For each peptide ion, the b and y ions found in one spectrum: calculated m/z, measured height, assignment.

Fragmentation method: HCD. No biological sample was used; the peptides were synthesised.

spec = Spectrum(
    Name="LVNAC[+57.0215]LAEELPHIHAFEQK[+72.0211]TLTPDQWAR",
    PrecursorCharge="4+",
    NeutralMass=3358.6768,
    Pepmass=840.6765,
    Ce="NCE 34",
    peak_list=[(175.1190, 12, "y1"), (213.1598, 59, "b2"), (246.1561, 4, "y2"), (327.2027, 16, "b3"), (386.6905, 13, "y6 2+"), (398.2398, 8, "b4"), (432.2354, 5, "y3"), (560.2939, 37, "y4"), (675.3209, 11, "y5"), (772.3737, 100, "y6"), (873.4213, 43, "y7"), (986.5054, 26, "y8"), (1062.5291, 4, "b27 3+"), (1075.5425, 3, "y17 2+"), (1087.5531, 31, "y9"), (1124.0688, 7, "y18 2+"), (1180.6110, 4, "y19 2+"), (1287.6692, 7, "y10"), (1345.1721, 4, "y22 2+"), (1691.8387, 4, "y13"), (1762.8759, 4, "y14"), (1899.9348, 5, "y15")]
)

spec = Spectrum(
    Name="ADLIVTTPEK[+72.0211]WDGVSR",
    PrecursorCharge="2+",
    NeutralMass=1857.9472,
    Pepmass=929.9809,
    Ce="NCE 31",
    peak_list=[(175.1190, 32, "y1"), (187.0713, 3, "b2"), (262.1510, 10, "y2"), (300.1554, 100, "b3"), (413.2395, 32, "b4"), (418.2408, 36, "y4"), (524.7565, 3, "y8 2+"), (533.2678, 7, "y5"), (573.2829, 7, "y9 2+"), (623.8068, 4, "y10 2+"), (714.4033, 1, "b7"), (719.3471, 3, "y6"), (919.4632, 4, "y7"), (1048.5059, 1, "y8"), (1145.5586, 65, "y9"), (1246.6062, 28, "y10"), (1326.6940, 2, "b11"), (1347.6539, 66, "y11"), (1446.7223, 22, "y12"), (1559.8064, 1, "y13")]
)

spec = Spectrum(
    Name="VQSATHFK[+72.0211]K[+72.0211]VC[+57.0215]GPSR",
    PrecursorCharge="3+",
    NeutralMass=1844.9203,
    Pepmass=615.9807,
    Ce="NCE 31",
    peak_list=[(175.1190, 66, "y1"), (180.1055, 7, "y3 2+"), (228.1343, 100, "b2"), (288.6316, 4, "y5 2+"), (315.1663, 12, "b3"), (359.2037, 24, "y3"), (386.2034, 8, "b4"), (416.2252, 71, "y4"), (438.2238, 9, "y7 2+"), (487.2511, 5, "b5"), (624.3100, 9, "b6"), (730.8694, 4, "y11 2+"), (809.9039, 7, "y13 2+"), (971.4945, 9, "b8"), (1171.6106, 1, "b9"), (1270.6790, 2, "b10")]
)

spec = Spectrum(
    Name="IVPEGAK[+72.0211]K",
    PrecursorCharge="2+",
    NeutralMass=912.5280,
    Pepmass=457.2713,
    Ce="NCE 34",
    peak_list=[(147.1128, 10, "y1"), (213.1598, 17, "b2"), (347.2289, 33, "y2"), (351.1951, 100, "y6 2+"), (400.7292, 1, "y7 2+"), (418.2660, 6, "y3"), (475.2875, 69, "y4"), (604.3301, 60, "y5"), (701.3828, 88, "y6"), (800.4512, 2, "y7")]
)

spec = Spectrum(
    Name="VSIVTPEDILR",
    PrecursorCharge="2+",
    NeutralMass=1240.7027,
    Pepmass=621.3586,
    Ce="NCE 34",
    peak_list=[(175.1190, 17, "y1"), (187.1077, 14, "b2"), (288.2030, 3, "y2"), (300.1918, 19, "b3"), (371.7083, 15, "y6 2+"), (399.2602, 4, "b4"), (401.2871, 16, "y3"), (422.2322, 6, "y7 2+"), (500.3079, 2, "b5"), (516.3140, 11, "y4"), (645.3566, 5, "y5"), (742.4094, 100, "y6"), (843.4570, 94, "y7"), (942.5255, 81, "y8"), (1055.6095, 15, "y9"), (1142.6416, 11, "y10")]
)

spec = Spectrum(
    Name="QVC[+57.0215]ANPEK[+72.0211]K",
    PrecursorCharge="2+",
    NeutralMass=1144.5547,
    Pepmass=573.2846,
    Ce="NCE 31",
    peak_list=[(147.1128, 9, "y1"), (228.1343, 10, "b2"), (287.1658, 1, "y4 2+"), (344.1872, 1, "y5 2+"), (347.2289, 20, "y2"), (388.1649, 1, "b3"), (476.2715, 1, "y3"), (573.3243, 100, "y4"), (687.3672, 11, "y5"), (758.4043, 10, "y6"), (918.4349, 1, "y7")]
)

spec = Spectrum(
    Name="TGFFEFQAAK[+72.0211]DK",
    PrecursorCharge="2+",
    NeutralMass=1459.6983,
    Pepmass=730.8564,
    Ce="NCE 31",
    peak_list=[(147.1128, 62, "y1"), (159.0764, 92, "b2"), (262.1397, 55, "y2"), (306.1448, 94, "b3"), (453.2133, 8, "b4"), (462.2558, 69, "y3"), (504.7535, 1, "y8 2+"), (533.2930, 48, "y4"), (578.2877, 21, "y9 2+"), (582.2559, 26, "b5"), (604.3301, 72, "y5"), (651.8219, 2, "y10 2+"), (657.8037, 1, "b11 2+"), (680.3326, 4, "y11 2+"), (732.3887, 58, "y6"), (879.4570, 100, "y7"), (928.4199, 1, "b8"), (1008.4996, 68, "y8"), (1155.5681, 63, "y9"), (1199.5731, 2, "b10"), (1302.6365, 2, "y10")]
)

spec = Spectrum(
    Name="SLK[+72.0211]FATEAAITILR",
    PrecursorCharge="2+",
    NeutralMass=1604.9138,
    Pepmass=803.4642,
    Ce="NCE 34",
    peak_list=[(175.1190, 24, "y1"), (201.1234, 11, "b2"), (288.2030, 12, "y2"), (401.2395, 54, "b3"), (401.2871, 8, "y3"), (502.3347, 15, "y4"), (548.3079, 4, "b4"), (615.4188, 9, "y5"), (619.3450, 2, "b5"), (686.4559, 15, "y6"), (757.4930, 30, "y7"), (886.5356, 28, "y8"), (987.5833, 58, "y9"), (1058.6205, 86, "y10"), (1205.6888, 100, "y11"), (1405.8049, 10, "y12")]
)

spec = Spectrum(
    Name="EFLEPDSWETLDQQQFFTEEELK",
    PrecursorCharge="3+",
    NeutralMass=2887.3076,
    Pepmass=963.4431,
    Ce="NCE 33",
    peak_list=[(147.1128, 23, "y1"), (260.1969, 32, "y2"), (277.1183, 85, "b2"), (389.2395, 17, "y3"), (390.2024, 31, "b3"), (518.2820, 27, "y4"), (519.2449, 18, "b4"), (647.3246, 24, "y5"), (748.3723, 73, "y6"), (895.4407, 75, "y7"), (1004.4360, 10, "b8"), (1042.5092, 100, "y8"), (1133.4786, 10, "b9"), (1170.5677, 40, "y9"), (1298.6263, 18, "y10"), (1541.7118, 24, "y12")]
)

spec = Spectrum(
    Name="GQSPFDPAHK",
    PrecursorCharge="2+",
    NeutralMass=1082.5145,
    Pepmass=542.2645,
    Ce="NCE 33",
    peak_list=[(147.1128, 10, "y1"), (186.0873, 71, "b2"), (273.1194, 23, "b3"), (284.1717, 19, "y2"), (355.2088, 4, "y3"), (357.6821, 2, "y6 2+"), (370.1721, 1, "b4"), (406.2085, 45, "y7 2+"), (449.7245, 17, "y8 2+"), (452.2616, 100, "y4"), (567.2885, 21, "y5"), (714.3569, 26, "y6"), (811.4097, 79, "y7"), (898.4418, 53, "y8"), (937.4163, 1, "b9")]
)

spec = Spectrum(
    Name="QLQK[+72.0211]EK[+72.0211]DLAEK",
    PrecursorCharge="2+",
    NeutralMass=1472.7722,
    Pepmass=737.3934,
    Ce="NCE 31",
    peak_list=[(147.1128, 75, "y1"), (242.1499, 47, "b2"), (276.1554, 63, "y2"), (288.1554, 3, "y5 2+"), (347.1925, 68, "y3"), (370.2085, 41, "b3"), (452.7347, 3, "y7 2+"), (460.2766, 50, "y4"), (507.7588, 1, "b7 2+"), (552.7928, 21, "y8 2+"), (570.3246, 3, "b4"), (575.3035, 55, "y5"), (599.8193, 9, "b9 2+"), (616.8221, 16, "y9 2+"), (673.3641, 36, "y10 2+"), (699.3672, 1, "b5"), (775.4196, 75, "y6"), (899.4833, 5, "b6"), (904.4622, 100, "y7"), (1014.5102, 7, "b7"), (1104.5782, 85, "y8"), (1127.5942, 1, "b8"), (1232.6368, 42, "y9"), (1327.6740, 3, "b10"), (1345.7209, 7, "y10")]
)

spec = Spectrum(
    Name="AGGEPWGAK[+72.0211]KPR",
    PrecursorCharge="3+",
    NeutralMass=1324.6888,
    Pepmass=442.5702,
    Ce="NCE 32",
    peak_list=[(129.0659, 24, "b2"), (175.1190, 27, "y1"), (186.0873, 15, "b3"), (272.1717, 27, "y2"), (315.1299, 5, "b4"), (364.7243, 2, "y6 2+"), (400.2667, 5, "y3"), (457.7640, 19, "y7 2+"), (506.2903, 100, "y8 2+"), (527.7695, 1, "b10 2+"), (570.8116, 1, "y9 2+"), (598.2620, 1, "b6"), (599.3224, 11, "y10 2+"), (600.3828, 5, "y4"), (627.8331, 23, "y11 2+"), (655.2834, 1, "b7"), (671.4199, 3, "y5"), (726.3206, 1, "b8"), (728.4413, 34, "y6"), (914.5207, 10, "y7"), (1011.5734, 8, "y8")]
)